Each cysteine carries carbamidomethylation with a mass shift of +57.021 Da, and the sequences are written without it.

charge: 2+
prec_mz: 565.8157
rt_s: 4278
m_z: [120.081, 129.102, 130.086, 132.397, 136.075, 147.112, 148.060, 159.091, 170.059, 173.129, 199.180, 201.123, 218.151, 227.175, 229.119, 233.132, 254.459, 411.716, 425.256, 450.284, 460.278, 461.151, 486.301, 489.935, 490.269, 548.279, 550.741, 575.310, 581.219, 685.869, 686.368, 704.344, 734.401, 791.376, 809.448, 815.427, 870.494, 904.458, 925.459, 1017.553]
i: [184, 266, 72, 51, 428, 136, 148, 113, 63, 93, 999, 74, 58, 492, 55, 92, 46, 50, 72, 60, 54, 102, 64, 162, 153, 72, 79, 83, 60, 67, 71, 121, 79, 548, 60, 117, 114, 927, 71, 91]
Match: LLLSEDEIAK
Est. probability: 0.99
Alternative assignments: none
Calculated monoisotopic mass: 1129.6231 Da; Precursor error: -5.5 ppm; Bond coverage: 8 of 9; Precursor neutral mass: 1129.617 Da
Explained peaks:
  147.112 y1
  218.151 y2
  460.278 y4
  575.310 y5
  704.344 y6
  791.376 y7
  904.458 y8
  1017.553 y9
  227.175 b2
  129.102 y1-H2O
  130.086 y1-NH3
  201.123 y2-NH3
  199.180 a2
  461.151 internal SEDE

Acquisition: The sample originates from Cricetulus griseus. The sample was digested using trypsin. Mass spectrometer Orbitrap Eclipse, fragmentation HCD.